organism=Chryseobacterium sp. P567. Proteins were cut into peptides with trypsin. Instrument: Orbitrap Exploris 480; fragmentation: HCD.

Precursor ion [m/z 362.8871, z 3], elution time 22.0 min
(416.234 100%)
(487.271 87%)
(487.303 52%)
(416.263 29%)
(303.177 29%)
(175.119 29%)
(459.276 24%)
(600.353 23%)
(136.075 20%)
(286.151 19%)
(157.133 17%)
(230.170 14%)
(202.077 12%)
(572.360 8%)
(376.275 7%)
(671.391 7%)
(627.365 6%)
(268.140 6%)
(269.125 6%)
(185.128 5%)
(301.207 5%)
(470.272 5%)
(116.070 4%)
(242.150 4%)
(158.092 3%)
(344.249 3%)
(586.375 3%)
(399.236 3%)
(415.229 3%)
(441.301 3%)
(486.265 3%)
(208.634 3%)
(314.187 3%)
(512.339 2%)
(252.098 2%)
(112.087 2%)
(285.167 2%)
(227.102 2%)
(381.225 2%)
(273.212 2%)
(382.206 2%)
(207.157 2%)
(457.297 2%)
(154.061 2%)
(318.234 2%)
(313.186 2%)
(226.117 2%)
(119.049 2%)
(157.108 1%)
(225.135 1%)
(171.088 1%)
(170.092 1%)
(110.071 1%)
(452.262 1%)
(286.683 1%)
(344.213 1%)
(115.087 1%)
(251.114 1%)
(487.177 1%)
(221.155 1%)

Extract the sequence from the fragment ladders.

The precursor at m/z 362.8871, charge 3+, has a neutral mass of 1085.639 Da.

y ladder from the C-terminus, baseline water + proton = 19.018:
y1 175.119: +156.101 = R
y2 303.177: +128.058 = Q
y3 416.263: +113.086 = L/I
y4 487.303: +71.040 = A
From the last y ion up to MH+: 599.34 = a gap of unknown composition

b series, N-terminal residue first, counted from a proton (1.007):
b1 301.207: +300.200 = A with the terminal +229.16
b2 416.234: +115.027 = D
b3 487.271: +71.037 = A
b4 600.353: +113.082 = L/I
b5 671.391: +71.038 = A
Gap from the last b ion to MH+ - H2O: 397.25 = a gap of unknown composition

The peptide that matches is [+229.1629]-ADAIALQR, with a calculated mass of 1085.640 Da. The masses do not tell L from I, so that choice is not read from the ladders.

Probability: 0.99
Identified fragments: 175.119 -> y1 | 303.177 -> y2 | 416.263 -> y3 | 208.634 -> y3++ | 487.303 -> y4 | 301.207 -> b1 | 416.234 -> b2 | 487.271 -> b3 | 600.353 -> b4 | 671.391 -> b5 | 157.108 -> y1-H2O | 158.092 -> y1-NH3 | 285.167 -> y2-H2O | 286.151 -> y2-NH3 | 399.236 -> y3-NH3 | 470.272 -> y4-NH3 | 273.212 -> a1 | 459.276 -> a3 | 572.360 -> a4 | 157.133 -> internal AI-CO | 185.128 -> internal AI | 242.150 -> internal LQ | 313.186 -> internal ALQ | 112.087 -> imm. R-NH3 | 230.170 -> whole tag